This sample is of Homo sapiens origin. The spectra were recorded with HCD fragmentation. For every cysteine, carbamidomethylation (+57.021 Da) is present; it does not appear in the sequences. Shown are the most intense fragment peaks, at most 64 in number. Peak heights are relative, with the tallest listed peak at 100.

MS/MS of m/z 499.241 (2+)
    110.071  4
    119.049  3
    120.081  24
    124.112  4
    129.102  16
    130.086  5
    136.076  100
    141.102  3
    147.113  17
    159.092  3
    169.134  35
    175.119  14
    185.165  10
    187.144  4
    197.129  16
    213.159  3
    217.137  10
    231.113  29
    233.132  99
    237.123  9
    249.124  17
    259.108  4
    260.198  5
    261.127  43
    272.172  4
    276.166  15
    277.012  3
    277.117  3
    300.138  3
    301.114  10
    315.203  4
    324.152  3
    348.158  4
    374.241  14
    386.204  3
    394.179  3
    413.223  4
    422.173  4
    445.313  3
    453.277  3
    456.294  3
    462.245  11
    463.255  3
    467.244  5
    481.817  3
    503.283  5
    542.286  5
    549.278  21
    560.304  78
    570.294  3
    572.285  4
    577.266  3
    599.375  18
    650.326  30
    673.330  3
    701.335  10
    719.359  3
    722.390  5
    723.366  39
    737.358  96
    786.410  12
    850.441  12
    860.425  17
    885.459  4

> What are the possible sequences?
  M[Oxidation]LSTSWTR, near certain, 99%

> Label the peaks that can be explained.
m/z 233.132: a2
m/z 737.358: y6
m/z 261.127: b2
m/z 650.326: y5
m/z 549.278: y4
m/z 197.129: b2-CH4SO
m/z 276.166: y2
m/z 175.119: y1
m/z 850.441: y7
m/z 462.245: y3
m/z 467.244: prec-CH4SO++
m/z 348.158: b3
m/z 159.092: W immonium

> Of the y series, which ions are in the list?
y1, y2, y3, y4, y5, y6 and y7.

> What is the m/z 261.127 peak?
At m/z 261.127 the ion is b2, which denotes the first 2 residues (ML), charge 1+.

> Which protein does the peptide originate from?
Lysosomal alpha-glucosidase (GAA, P10253), residues 268 to 275.